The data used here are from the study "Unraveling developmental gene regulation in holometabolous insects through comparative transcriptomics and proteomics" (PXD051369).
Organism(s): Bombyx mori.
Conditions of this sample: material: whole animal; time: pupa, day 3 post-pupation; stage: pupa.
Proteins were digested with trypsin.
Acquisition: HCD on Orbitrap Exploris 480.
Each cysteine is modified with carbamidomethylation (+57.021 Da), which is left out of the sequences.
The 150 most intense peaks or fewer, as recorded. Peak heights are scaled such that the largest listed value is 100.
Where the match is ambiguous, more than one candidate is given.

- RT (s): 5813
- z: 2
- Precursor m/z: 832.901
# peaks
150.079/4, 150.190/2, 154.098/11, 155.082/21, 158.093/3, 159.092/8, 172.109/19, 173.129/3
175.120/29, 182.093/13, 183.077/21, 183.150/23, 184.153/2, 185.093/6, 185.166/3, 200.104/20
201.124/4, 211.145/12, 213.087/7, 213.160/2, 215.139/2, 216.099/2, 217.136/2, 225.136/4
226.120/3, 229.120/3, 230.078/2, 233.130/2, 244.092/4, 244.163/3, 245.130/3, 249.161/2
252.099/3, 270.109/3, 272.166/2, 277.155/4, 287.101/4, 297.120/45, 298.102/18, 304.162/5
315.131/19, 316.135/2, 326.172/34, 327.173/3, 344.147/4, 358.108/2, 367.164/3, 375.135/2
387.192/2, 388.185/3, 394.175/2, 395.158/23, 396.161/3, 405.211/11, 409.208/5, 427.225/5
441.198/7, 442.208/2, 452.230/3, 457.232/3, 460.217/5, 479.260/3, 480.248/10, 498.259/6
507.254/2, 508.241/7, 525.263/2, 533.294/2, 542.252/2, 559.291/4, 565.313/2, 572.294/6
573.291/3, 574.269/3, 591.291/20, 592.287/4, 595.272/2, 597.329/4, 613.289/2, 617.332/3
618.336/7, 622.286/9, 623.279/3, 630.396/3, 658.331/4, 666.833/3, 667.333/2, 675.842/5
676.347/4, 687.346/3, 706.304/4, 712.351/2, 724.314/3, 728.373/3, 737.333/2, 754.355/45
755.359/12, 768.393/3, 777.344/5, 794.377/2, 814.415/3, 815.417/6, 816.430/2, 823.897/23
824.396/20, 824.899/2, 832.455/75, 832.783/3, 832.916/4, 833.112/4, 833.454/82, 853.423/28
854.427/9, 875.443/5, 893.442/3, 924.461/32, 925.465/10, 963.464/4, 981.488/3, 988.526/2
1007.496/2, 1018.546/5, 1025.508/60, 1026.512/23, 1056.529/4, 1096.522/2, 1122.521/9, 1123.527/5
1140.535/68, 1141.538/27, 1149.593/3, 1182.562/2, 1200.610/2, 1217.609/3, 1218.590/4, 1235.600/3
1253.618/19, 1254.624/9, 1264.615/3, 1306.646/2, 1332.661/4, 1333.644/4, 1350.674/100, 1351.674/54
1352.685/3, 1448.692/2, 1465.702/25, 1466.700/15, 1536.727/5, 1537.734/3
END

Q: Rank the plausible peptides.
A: QADPLDTAVYWTER (confidence 0.99)

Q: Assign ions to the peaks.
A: 158.09: y1-NH3; 159.09: immonium W; 172.11: a2; 175.12: y1; 182.09: b2-H2O; 183.08: b2-NH3; 183.15: PL-CO internal; 184.15: PL-CO internal 13C; 185.09: DP-CO internal; 200.10: b2; 201.12: LD-CO internal; 211.15: PL internal; 213.09: DP internal; 229.12: LD internal; 297.12: b3-H2O; 298.10: b3-NH3; 304.16: y2; 315.13: b3; 316.14: b3 13C; 326.17: DPL internal; 327.17: DPL internal 13C; 387.19: DTAV internal; 388.19: y3-NH3; 394.18: b4-H2O; 395.16: b4-NH3; 396.16: b4-NH3 13C; 405.21: y3; 441.20: DPLD internal; 498.26: PLDTA internal; 507.25: b5-H2O; 508.24: b5-NH3; 525.26: b5; 574.27: y4-NH3; 591.29: y4; 597.33: PLDTAV internal; 622.29: b6-H2O; 666.83: y11-H2O++; 667.33: y11-H2O++ 13C; 675.84: y11++; 676.35: y11++ 13C; 724.31: b7-NH3; 737.33: y5-NH3; 754.36: y5; 755.36: y5 13C; 794.38: b8-H2O; 823.90: prec-H2O++; 824.40: prec-H2O++ 13C; 824.90: prec-H2O++ 13C2; 853.42: y6; 854.43: y6 13C; 893.44: b9-H2O; 924.46: y7; 925.47: y7 13C; 1007.50: y8-H2O; 1025.51: y8; 1026.51: y8 13C; 1122.52: y9-H2O; 1123.53: y9-H2O 13C; 1140.54: y9; 1141.54: y9 13C; 1235.60: y10-H2O; 1253.62: y10; 1254.62: y10 13C; 1332.66: y11-H2O; 1333.64: y11-NH3; 1350.67: y11; 1351.67: y11 13C; 1352.69: y11 13C2; 1465.70: y12; 1466.70: y12 13C; 1536.73: y13; 1537.73: y13 13C